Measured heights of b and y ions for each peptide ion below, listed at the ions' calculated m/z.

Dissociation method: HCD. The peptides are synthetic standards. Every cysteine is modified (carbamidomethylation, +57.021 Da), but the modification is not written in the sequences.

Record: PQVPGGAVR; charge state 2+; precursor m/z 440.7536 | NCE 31
175.119=4% [y(1)] 226.119=76% [b(2)] 278.664=5% [y(6)²⁺] 325.187=27% [b(3)]
328.198=1% [y(7)²⁺] 402.246=1% [y(4)] 459.267=3% [y(5)] 479.261=1% [b(5)]
556.320=100% [y(6)] 655.389=31% [y(7)] 783.447=9% [y(8)]

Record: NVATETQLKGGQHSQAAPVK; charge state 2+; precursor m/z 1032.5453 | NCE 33
147.113=11% [y(1)] 214.119=36% [b(2)] 285.156=22% [b(3)] 343.234=100% [y(3)]
386.203=11% [b(4)] 414.271=29% [y(4)] 485.308=12% [y(5)] 700.399=22% [y(7)]
726.365=10% [b(14)²⁺] 837.458=10% [y(8)] 925.990=30% [y(18)²⁺] 1022.538=11% [y(10)]
1079.559=68% [y(11)] 1207.654=32% [y(12)] 1320.738=14% [y(13)]

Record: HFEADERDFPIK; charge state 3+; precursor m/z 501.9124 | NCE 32
147.113=34% [y(1)] 243.111=1% [b(4)²⁺] 260.197=3% [y(2)] 285.135=35% [b(2)]
357.250=7% [y(3)] 388.227=3% [y(6)²⁺] 414.177=5% [b(3)] 443.196=1% [b(7)²⁺]
452.748=43% [y(7)²⁺] 485.214=4% [b(4)] 500.710=53% [b(8)²⁺] 504.318=8% [y(4)]
545.780=3% [y(9)²⁺] 574.244=100% [b(9)²⁺] 600.241=30% [b(5)] 610.301=8% [y(10)²⁺]
619.345=1% [y(5)] 622.770=24% [b(10)²⁺] 679.312=7% [b(11)²⁺] 683.836=13% [y(11)²⁺]
729.284=1% [b(6)] 904.489=1% [y(7)] 1000.412=2% [b(8)] 1019.516=1% [y(8)]
1090.553=2% [y(9)] 1147.480=4% [b(9)] 1219.595=1% [y(10)]

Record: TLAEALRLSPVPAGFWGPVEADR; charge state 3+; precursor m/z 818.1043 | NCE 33
175.119=31% [y(1)] 215.139=30% [b(2)] 286.176=5% [b(3)] 290.146=4% [y(2)]
343.677=13% [y(6)²⁺] 361.183=13% [y(3)] 465.227=5% [y(8)²⁺] 478.282=4% [b(9)²⁺]
490.226=9% [y(4)] 526.809=4% [b(10)²⁺] 589.294=5% [y(5)] 651.317=26% [y(12)²⁺]
686.347=42% [y(6)] 743.368=100% [y(7)] 755.441=10% [b(7)] 855.472=5% [b(16)²⁺]
868.525=6% [b(8)] 883.983=7% [b(17)²⁺] 929.448=56% [y(8)] 955.557=19% [b(9)]
984.029=12% [y(18)²⁺] 1019.547=5% [y(19)²⁺] 1076.516=12% [y(9)] 1119.587=23% [y(21)²⁺]
1133.537=26% [y(10)] 1151.678=79% [b(11)] 1204.575=19% [y(11)] 1301.627=42% [y(12)]
1376.790=11% [b(14)] 1523.858=8% [b(15)]